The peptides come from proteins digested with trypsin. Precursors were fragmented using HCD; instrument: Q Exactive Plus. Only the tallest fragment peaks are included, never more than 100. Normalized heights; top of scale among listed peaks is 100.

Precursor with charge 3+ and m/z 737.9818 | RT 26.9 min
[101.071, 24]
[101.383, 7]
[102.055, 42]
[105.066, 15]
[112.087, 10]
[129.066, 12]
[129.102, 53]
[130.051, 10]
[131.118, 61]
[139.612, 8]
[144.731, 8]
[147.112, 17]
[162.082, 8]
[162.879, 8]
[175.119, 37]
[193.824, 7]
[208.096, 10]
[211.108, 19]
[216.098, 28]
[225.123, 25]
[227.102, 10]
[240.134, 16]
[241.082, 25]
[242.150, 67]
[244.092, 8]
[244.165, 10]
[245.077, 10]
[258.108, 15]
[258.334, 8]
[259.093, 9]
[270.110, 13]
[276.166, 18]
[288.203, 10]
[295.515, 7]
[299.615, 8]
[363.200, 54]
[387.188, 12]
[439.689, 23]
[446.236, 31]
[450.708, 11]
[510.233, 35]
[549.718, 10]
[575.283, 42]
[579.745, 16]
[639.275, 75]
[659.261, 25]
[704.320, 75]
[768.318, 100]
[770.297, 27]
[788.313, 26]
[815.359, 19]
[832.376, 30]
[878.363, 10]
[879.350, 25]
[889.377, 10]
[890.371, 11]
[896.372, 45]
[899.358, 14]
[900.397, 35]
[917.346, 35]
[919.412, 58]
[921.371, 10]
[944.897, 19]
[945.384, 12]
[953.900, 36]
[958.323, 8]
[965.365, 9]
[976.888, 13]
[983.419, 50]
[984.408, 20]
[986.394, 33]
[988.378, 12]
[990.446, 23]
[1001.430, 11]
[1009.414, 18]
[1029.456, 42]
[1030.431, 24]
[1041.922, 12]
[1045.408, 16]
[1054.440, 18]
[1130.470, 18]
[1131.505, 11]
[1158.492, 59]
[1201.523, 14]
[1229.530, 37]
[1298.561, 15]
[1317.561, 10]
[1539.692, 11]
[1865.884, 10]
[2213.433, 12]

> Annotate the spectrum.
768.318 [y6]; 639.275 [y5]; 704.320 [y6-CH4SO]; 242.150 [b2]; 1158.492 [b9]; 919.412 [y8-CH4SO]; 363.200 [y3]; 983.419 [y8]; 896.372 [y7]; 1029.456 [b8]; 102.055 [E immonium]; 175.119 [y1]; 1229.530 [b10]; 510.233 [y4]; 900.397 [b7]; 446.236 [y4-CH4SO]; 832.376 [y7-CH4SO]; 216.098 [internal SQ]; 770.297 [y13-NH3 2+]; 241.082 [internal EE-H2O]; 225.123 [b2-NH3]; 879.350 [y7-NH3]; 101.071 [Q immonium]; 439.689 [y7-H2O 2+]; 990.446 [y9-CH4SO]; 276.166 [y2]; 1054.440 [y9]; 579.745 [b9 2+]; 1298.561 [b11-H2O]; 258.108 [internal QE]; 1201.523 [a10]; 976.888 [y16-H2O 2+]; 450.708 [b7 2+]; 889.377 [y15-CH4SO 2+]; 245.077 [internal ED]; 878.363 [y7-H2O]; 921.371 [y15 2+]; 112.087 [R-NH3 immonium]; 259.093 [internal EE]

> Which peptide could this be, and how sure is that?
{"LQEEREDEEASQEEM(ox)STR": 0.99}